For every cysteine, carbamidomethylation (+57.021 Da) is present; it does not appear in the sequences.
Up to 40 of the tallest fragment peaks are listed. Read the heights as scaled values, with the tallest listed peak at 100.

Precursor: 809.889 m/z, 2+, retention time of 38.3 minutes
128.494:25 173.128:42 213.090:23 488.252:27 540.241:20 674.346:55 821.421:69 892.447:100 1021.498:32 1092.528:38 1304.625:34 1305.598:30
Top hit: SLGGPDAEAFSVSPER
Match probability: 90%
Chemical formula: C69H107N19O26
Theoretical neutral mass: 1617.7635 Da
Matched intensity: 80%
Taxon: Homo sapiens
Precursor neutral mass: 1617.763 Da
What each peak is: 488.252 [y4]; 674.346 [y6]; 821.421 [y7]; 892.447 [y8]; 1021.498 [y9]; 1092.528 [y10]; 1304.625 [y12]; 173.128 [a2]

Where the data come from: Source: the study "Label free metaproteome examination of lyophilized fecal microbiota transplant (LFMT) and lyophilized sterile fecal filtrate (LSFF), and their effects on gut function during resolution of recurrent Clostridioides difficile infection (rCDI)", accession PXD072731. The sample was prepared from Homo sapiens. Digestion: trypsin. Instrument: Orbitrap Exploris 480, HCD.